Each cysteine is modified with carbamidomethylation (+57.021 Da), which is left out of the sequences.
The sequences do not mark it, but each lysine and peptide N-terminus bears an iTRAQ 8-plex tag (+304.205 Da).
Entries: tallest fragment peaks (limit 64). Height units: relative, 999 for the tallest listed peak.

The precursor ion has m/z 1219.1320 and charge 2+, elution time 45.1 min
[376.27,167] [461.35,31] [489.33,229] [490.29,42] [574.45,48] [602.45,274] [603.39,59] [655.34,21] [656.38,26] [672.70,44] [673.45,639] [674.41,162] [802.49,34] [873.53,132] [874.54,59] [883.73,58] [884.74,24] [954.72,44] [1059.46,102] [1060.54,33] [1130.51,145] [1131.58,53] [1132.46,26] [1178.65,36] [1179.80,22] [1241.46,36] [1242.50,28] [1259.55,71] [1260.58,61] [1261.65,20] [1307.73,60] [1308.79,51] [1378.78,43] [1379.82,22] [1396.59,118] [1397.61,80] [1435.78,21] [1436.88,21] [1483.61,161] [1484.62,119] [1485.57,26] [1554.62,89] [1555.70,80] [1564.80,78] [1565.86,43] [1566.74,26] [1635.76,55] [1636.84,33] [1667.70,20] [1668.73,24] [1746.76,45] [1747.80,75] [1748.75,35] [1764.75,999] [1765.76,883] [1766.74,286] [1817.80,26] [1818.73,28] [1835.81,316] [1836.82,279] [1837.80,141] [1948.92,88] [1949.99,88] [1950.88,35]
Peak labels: 1764.75 is y17 | 1765.76 is y17 isotope | 673.45 is b4 | 1835.81 is y18 | 1836.82 is y18 isotope | 602.45 is b3 | 489.33 is b2 | 376.27 is b1 | 674.41 is b4 isotope | 1483.61 is y14 | 1130.51 is y11 | 873.53 is y8 | 1484.62 is y14 isotope | 1396.59 is y13 | 1059.46 is y10 | 1554.62 is y15 | 1949.99 is y19 isotope | 1948.92 is y19 | 1397.61 is y13 isotope | 1555.70 is y15 isotope | 1564.80 is b13 | 1747.80 is y17-NH3 | 1259.55 is y12 | 1260.58 is y12 isotope | 1307.73 is b10 | 874.54 is y8 isotope | 603.39 is b3 isotope | 883.73 is b6 | 1635.76 is b14 | 1131.58 is y11 isotope | 1308.79 is b10 isotope | 574.45 is a3 | 1746.76 is y17-H2O | 954.72 is b7 | 1378.78 is b11 | 1565.86 is b13 isotope | 490.29 is b2 isotope | 1241.46 is y12-H2O | 1178.65 is b9 | 1748.75 is y17-NH3 isotope | 802.49 is y7 | 1636.84 is b14 isotope | 1060.54 is y10 isotope | 461.35 is a2 | 1817.80 is y18-H2O | 1668.73 is y16 isotope | 884.74 is b6 isotope | 1379.82 is b11 isotope | 1179.80 is b9 isotope | 1435.78 is b12 | 1436.88 is b12 isotope | 1667.70 is y16
Proposed peptide: ALLAPLASHEAGEAEPGSQER
Estimated confidence: 99%
Modified residues: only the fixed ones | Formula: C97[13C]7H169N30[15N]O36 | Theoretical neutral mass: 2436.2552 Da | Error: -2.3 ppm | Bonds covered: 14 of 20 | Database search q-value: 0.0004 | Order not shown by the fragments: E15-R21

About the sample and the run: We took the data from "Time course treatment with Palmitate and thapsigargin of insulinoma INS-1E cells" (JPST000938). The sample derives from Rattus rattus. Conditions of this sample: material: INS-1E insulinoma cells; strain: INS-1E. The protease used was trypsin. Measured on LTQ Orbitrap Velos (CID). Fragment masses are of low resolution, good to about 0.5 m/z.